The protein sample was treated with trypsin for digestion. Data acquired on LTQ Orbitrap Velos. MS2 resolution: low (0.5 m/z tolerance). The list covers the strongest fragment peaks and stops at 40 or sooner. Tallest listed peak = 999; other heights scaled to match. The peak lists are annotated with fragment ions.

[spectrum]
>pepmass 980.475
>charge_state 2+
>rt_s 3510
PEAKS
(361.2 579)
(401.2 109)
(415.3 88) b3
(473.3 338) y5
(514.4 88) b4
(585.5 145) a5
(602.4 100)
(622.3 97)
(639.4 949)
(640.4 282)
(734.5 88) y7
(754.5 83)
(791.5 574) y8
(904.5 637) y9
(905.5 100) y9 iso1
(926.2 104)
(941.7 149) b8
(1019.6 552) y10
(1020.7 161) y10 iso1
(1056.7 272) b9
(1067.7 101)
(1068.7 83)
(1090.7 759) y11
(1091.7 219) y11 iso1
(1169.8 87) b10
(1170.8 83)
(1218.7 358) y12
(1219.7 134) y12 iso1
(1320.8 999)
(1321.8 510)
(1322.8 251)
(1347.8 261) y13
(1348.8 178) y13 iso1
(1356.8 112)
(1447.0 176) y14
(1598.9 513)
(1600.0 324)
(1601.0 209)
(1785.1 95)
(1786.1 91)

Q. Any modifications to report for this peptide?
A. Yes. The peptide carries the following: carbamidomethylation on C12.

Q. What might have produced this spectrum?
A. IWDVVEKADIGC[+57.0215]TPGSGR [strong, 90%]

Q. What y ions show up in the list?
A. y5, y7, y8, y9, y10, y11, y12, y13 and y14.